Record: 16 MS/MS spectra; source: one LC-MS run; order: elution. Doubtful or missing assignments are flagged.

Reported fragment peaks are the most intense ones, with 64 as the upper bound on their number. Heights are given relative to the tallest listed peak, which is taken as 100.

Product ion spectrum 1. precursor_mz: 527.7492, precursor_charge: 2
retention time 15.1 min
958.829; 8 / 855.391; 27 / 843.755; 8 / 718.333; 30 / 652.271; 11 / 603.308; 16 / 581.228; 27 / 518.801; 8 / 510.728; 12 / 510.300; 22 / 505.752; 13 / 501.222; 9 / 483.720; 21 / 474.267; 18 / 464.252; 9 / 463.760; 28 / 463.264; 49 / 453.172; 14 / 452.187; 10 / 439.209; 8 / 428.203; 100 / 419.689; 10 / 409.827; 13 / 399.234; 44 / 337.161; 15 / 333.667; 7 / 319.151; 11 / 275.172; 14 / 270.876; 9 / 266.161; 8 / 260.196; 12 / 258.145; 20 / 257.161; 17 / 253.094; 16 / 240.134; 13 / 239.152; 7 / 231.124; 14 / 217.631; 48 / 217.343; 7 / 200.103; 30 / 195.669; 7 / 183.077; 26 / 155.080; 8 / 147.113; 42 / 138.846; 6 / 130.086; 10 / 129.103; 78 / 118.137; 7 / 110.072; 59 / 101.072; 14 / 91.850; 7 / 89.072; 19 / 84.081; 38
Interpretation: no reliable match

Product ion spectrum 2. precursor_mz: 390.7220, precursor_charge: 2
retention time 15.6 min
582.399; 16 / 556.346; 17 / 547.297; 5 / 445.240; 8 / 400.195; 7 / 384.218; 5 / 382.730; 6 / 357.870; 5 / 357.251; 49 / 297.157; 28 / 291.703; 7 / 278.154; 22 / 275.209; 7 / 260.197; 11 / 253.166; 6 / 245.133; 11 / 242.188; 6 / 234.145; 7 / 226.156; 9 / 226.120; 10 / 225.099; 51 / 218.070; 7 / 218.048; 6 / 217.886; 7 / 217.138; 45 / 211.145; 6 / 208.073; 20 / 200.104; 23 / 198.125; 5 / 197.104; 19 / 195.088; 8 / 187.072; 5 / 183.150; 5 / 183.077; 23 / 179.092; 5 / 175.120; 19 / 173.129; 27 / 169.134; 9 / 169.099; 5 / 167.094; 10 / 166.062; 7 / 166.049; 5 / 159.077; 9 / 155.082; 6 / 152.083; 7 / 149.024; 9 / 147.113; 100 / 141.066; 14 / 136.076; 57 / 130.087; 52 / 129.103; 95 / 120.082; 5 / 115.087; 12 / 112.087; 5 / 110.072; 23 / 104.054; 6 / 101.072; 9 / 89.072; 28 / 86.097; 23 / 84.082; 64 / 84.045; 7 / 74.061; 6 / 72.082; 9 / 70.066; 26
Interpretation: no peptide assigned

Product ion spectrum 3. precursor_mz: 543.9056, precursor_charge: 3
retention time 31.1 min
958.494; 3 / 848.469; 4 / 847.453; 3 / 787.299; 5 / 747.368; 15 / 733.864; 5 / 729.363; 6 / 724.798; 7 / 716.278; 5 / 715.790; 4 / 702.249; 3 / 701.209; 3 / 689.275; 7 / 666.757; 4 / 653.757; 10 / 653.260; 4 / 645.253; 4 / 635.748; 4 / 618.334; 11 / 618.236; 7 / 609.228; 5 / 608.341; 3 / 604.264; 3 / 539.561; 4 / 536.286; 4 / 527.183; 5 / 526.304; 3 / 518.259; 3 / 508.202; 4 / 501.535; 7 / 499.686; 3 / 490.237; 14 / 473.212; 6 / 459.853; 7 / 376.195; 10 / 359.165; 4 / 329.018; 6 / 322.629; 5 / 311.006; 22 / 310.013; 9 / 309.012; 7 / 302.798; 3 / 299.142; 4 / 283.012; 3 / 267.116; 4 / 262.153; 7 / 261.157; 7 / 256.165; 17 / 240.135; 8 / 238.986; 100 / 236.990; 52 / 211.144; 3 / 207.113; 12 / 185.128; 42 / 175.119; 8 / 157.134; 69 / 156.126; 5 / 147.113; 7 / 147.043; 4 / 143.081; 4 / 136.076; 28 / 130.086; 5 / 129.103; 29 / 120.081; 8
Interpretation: unknown

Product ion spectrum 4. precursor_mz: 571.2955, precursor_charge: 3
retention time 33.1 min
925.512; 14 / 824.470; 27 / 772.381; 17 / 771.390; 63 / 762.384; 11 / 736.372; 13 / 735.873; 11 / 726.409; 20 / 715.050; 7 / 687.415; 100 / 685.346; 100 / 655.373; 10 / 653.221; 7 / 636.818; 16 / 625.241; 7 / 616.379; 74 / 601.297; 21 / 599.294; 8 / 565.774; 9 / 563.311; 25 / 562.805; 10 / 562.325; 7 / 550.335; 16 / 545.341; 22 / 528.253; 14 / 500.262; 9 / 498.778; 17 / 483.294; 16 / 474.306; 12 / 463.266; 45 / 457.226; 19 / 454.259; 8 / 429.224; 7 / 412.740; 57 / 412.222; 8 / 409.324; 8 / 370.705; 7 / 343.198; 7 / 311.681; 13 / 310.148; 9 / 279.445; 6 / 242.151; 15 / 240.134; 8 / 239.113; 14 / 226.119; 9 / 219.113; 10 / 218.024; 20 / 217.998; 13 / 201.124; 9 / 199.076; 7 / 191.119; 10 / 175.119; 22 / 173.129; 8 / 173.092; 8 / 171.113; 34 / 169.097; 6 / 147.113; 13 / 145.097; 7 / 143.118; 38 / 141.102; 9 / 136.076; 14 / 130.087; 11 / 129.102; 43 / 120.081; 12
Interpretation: AVATPAAAAAEEERQAR [high]
Molecular formula: C70H118N24O26; Mass error: -0.1 ppm; Bond coverage: 6 of 16; From protein: Large neutral amino acids transporter small subunit 1 (Slc7a5, Q9Z127); Residues: 10-26; Species: Mus musculus; Order taken from the database: A1-V2, A7-A16
Fragment assignments:
- 143.118: a_2
- 171.113: b_2
- 175.119: y_1
- 240.134: internal-PAA
- 242.151: b_3
- 343.198: b_4
- 601.297: y_11²⁺
- 636.818: y_12²⁺
- 685.346: y_13²⁺
- 735.873: y_14²⁺
- 736.372: y_14²⁺ isotope
- 762.384: y_15-H2O²⁺
- 771.390: y_15²⁺

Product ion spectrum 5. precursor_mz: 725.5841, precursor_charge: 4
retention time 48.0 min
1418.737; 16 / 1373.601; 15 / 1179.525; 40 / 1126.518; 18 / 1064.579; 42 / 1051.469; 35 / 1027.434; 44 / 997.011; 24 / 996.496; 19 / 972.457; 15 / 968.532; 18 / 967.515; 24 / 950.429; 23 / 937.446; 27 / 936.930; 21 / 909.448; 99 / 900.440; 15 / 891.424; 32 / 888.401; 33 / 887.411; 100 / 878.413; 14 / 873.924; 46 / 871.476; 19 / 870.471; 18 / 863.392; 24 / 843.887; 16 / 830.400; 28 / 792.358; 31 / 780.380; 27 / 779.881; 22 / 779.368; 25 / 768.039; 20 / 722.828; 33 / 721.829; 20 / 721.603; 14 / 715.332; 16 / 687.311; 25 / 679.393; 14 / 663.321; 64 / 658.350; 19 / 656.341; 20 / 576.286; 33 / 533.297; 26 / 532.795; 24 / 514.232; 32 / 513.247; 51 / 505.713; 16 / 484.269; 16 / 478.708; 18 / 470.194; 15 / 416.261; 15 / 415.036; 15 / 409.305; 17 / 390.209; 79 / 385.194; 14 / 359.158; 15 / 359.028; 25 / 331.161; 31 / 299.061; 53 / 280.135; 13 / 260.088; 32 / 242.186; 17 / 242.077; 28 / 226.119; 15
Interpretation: no reliable match

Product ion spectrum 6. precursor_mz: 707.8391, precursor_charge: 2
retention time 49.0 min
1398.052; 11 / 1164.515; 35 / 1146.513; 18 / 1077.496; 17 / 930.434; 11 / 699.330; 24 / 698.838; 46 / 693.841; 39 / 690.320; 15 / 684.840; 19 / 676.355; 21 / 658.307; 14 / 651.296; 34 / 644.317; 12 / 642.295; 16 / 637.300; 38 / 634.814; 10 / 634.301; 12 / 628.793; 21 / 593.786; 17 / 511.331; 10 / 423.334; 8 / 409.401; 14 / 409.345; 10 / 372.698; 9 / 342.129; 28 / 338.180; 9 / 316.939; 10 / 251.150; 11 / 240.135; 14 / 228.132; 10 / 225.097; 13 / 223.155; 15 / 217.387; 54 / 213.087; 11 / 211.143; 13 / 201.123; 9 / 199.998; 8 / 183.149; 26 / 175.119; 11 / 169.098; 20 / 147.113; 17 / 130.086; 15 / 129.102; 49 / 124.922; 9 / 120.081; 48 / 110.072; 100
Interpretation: no reliable match

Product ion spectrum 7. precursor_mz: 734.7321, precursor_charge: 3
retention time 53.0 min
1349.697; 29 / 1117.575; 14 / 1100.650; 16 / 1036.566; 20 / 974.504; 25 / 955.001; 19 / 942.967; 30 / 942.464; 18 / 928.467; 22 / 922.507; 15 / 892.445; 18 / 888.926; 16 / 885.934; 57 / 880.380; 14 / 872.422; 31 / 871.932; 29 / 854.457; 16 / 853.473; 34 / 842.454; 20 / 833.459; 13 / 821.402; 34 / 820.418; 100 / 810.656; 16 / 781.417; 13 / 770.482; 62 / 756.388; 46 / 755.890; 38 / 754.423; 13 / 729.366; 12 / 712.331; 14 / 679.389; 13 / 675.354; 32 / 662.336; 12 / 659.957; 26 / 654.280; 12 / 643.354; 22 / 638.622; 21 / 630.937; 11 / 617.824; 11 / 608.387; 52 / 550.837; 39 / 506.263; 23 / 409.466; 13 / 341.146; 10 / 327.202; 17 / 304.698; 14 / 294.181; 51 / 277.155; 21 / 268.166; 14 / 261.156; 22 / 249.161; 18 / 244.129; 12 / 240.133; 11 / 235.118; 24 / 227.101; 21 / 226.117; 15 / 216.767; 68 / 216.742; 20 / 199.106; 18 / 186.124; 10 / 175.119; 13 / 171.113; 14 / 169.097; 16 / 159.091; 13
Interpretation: KEAEKPAVPETAGIKFPDFK [low]
Fragment assignments:
- 240.133: b_2-H2O
- 277.155: y_2-NH3
- 294.181: y_2
- 506.263: y_4
- 617.824: b_12-NH3²⁺
- 675.354: y_12²⁺
- 754.423: b_7
- 781.417: y_6
- 853.473: b_8
- 955.001: b_18²⁺
- 1349.697: y_12

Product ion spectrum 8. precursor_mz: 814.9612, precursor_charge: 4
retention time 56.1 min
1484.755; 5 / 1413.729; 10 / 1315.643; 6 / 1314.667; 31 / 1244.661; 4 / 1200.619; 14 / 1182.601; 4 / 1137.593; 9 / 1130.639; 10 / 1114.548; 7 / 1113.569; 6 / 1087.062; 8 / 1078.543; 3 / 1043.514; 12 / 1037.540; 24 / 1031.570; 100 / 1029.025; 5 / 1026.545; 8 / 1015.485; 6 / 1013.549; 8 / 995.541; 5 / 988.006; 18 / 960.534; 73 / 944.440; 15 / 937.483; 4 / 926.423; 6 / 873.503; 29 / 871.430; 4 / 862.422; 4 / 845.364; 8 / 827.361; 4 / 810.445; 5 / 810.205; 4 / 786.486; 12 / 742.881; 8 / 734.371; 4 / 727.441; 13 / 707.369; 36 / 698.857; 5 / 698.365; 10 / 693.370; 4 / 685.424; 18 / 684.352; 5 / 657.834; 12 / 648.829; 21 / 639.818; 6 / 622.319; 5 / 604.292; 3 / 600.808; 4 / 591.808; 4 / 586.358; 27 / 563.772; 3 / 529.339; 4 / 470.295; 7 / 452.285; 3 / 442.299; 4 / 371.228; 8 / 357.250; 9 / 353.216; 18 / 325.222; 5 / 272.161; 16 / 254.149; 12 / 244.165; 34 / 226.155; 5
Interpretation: no peptide assigned
Seems to contain ions of: GLTVVTRSPDSSNVASSTVGTALPK, charge 3, m/z 815.44; its peaks: y_2 244.165, b_3 272.161, y_3 357.250, b_4 371.228, b_5 470.295, y_6 586.358, y_7 685.424, y_9 873.503, y_10 960.534, y_11 1031.570, y_12 1130.639, b_12 1200.619, b_13 1314.667, b_14 1413.729

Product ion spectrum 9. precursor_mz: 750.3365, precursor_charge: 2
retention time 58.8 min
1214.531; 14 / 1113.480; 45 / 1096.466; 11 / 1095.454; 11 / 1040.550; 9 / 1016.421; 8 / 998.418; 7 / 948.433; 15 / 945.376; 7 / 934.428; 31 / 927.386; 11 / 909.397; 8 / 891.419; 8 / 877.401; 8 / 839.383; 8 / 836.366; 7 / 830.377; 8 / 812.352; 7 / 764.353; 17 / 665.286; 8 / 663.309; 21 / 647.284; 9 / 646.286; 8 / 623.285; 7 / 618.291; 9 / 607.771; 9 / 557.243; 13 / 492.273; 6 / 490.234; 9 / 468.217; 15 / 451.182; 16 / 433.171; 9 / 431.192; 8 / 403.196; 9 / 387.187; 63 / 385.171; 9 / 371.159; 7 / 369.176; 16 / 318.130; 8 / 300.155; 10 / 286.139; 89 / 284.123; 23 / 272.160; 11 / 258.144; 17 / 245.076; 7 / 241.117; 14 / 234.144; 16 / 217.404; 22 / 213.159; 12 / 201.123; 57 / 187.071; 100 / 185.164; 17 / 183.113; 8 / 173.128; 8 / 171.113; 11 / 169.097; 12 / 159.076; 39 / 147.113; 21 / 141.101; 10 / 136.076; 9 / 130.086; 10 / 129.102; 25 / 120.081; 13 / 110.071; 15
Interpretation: DAPFSFSDPEPYK [low]
Fragment assignments:
- 120.081: immonium F
- 129.102: y_1-H2O
- 130.086: y_1-NH3
- 136.076: immonium Y
- 147.113: y_1
- 159.076: a_2
- 187.071: b_2
- 284.123: b_3
- 403.196: a_4
- 431.192: b_4
- 647.284: b_6-H2O
- 665.286: b_6

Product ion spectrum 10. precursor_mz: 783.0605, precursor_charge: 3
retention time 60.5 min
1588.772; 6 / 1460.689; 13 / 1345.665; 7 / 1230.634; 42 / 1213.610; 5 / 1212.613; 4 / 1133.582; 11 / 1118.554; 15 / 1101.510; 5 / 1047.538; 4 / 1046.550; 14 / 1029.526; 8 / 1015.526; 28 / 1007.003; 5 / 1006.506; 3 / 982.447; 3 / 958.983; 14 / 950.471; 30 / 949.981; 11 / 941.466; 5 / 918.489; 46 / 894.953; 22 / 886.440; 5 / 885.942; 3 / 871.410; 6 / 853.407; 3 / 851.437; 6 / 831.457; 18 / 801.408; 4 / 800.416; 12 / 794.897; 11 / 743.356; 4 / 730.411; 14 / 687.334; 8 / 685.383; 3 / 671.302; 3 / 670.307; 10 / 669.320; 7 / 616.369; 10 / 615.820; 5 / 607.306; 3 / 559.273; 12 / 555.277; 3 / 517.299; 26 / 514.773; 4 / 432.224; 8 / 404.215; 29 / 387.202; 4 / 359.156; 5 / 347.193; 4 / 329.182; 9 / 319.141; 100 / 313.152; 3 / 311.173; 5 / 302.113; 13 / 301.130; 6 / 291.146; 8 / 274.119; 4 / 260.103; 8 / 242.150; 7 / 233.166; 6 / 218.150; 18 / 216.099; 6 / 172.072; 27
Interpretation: no confident match
Seems to contain ions of: NGFIQSLKDDPSQSTNVLGEAK, charge 3, m/z 783.40; its peaks: b_2 172.072, y_2 218.150, b_3 319.141, y_3 347.193, y_4 404.215, b_4 432.224, y_5 517.299, y_6 616.369, y_7 730.411, y_8 831.457, y_9 918.489, y_10 1046.550, b_10 1118.554, y_11 1133.582, y_12 1230.634, y_13 1345.665, y_14 1460.689, y_15 1588.772

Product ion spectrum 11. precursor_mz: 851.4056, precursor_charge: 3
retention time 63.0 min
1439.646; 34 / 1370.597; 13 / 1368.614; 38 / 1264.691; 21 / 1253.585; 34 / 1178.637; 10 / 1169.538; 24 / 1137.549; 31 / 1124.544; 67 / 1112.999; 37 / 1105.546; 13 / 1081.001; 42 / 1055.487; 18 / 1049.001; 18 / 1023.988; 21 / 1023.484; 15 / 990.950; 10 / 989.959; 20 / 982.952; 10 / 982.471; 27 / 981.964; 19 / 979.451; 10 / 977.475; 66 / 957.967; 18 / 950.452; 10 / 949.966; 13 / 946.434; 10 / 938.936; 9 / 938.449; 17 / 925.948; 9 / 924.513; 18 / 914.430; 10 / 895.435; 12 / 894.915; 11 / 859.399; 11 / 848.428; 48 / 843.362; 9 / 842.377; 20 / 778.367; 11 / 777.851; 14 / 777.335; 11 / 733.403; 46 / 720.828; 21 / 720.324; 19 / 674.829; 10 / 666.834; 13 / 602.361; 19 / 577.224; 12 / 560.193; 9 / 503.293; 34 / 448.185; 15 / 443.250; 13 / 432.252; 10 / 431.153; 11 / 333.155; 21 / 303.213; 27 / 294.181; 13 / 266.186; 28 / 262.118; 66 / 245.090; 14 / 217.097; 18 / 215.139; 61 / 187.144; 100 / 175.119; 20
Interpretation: TIIDM[Oxidation]SSANGVDYVIM[Oxidation]GMPHRGR [low] or TIIDM[Oxidation]SSANGVDYVIMGM[Oxidation]PHRGR [low] or TIIDMSSANGVDYVIM[Oxidation]GM[Oxidation]PHRGR [very low]
Localization is not certain.
From protein: 2-oxoglutarate dehydrogenase complex component E1 (Ogdh, Q60597); Residues: 292-314; Species: Mus musculus
Fragment assignments (top candidate):
- 175.119: y_1
- 187.144: a_2
- 215.139: b_2
- 443.250: b_4
- 666.834: y_11²⁺
- 938.449: y_17²⁺
- 949.966: y_18-CH4SO²⁺
- 981.964: y_18²⁺
- 982.471: y_18²⁺ isotope
- 1023.484: y_19-CH4SO²⁺
- 1023.988: y_19-CH4SO²⁺ isotope
- 1055.487: y_19²⁺
- 1081.001: y_20-CH4SO²⁺
- 1112.999: y_20²⁺
- 1169.538: y_21²⁺
Apparently also in the isolation window: FNADEFEDMVAEKR, charge 2, m/z 850.88; its peaks: b_2 262.118, y_2 303.213, b_3 333.155, b_4 448.185, y_4 503.293, b_5 577.224, y_5 602.361, y_6 733.403, y_7 848.428, y_8 977.475, y_9 1124.544, y_10 1253.585, y_11 1368.614, y_12 1439.646

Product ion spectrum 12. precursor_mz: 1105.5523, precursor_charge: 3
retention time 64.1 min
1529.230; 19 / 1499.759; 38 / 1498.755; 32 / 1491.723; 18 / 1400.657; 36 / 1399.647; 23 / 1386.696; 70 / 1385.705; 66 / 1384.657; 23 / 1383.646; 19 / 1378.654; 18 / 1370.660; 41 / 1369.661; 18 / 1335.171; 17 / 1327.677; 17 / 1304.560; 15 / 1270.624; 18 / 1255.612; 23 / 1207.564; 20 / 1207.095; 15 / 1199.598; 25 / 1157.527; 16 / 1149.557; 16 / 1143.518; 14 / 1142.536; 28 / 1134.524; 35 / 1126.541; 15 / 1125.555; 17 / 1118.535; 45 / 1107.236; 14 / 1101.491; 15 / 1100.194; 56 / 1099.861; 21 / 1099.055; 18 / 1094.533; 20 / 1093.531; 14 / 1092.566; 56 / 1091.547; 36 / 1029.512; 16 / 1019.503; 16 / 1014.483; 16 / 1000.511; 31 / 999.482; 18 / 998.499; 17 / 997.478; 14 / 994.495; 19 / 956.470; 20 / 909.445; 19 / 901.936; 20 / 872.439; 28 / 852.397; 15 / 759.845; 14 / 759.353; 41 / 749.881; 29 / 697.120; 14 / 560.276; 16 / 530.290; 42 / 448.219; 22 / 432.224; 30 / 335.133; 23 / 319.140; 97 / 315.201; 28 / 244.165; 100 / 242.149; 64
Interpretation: no confident match

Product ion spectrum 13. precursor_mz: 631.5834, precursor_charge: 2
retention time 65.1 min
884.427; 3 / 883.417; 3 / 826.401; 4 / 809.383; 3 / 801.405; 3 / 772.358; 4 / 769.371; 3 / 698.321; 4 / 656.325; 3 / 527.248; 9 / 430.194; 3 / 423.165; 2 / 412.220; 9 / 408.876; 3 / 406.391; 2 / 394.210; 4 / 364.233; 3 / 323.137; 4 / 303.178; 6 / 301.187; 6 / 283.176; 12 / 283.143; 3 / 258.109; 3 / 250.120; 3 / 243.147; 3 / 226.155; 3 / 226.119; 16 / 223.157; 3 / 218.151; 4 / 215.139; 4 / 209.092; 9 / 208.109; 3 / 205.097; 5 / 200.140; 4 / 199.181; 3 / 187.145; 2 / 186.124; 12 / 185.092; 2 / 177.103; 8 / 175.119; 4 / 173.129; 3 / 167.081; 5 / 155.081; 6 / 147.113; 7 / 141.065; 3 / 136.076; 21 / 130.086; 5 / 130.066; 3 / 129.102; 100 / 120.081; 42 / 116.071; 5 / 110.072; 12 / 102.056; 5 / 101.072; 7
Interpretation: no reliable match

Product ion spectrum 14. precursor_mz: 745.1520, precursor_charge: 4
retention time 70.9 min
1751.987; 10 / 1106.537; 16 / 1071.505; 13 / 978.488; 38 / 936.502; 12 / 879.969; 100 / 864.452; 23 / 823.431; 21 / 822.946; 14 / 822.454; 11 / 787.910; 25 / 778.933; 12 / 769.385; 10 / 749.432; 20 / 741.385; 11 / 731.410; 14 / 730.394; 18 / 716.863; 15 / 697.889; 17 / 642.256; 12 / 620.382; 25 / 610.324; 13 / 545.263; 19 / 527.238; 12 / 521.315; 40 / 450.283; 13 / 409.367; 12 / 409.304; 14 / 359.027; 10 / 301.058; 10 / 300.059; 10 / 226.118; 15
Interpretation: unknown

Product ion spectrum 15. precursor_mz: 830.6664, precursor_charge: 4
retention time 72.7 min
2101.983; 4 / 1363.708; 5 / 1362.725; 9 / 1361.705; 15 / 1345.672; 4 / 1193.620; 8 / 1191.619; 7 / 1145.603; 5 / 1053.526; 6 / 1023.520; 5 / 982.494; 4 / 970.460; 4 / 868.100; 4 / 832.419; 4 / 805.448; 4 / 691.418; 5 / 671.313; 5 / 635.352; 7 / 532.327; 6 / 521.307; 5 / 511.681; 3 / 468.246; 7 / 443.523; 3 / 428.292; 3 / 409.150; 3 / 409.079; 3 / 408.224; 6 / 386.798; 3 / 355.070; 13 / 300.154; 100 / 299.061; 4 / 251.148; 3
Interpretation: unassigned

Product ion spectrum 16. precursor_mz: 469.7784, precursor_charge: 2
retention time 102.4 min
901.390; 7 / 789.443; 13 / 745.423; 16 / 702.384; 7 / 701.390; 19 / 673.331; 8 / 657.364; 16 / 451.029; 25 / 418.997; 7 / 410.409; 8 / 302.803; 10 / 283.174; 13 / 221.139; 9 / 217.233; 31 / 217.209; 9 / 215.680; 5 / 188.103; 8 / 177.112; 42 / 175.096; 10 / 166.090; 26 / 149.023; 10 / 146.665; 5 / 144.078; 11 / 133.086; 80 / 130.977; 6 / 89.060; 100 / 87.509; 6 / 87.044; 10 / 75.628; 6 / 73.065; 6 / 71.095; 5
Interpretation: no peptide assigned

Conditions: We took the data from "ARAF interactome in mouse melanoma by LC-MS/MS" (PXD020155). Sample from Mus musculus. The sample: strain: NRAS-mutated mouse melanoma cells; material: cultured melanoma cells; medium: HAM F-12 with 10% fetal bovine serum; extract: anti-ARAF immunoprecipitation, on-bead tryptic digest. Proteolysis was carried out with trypsin. Fragment spectra were generated by HCD and measured on Q Exactive HF-X.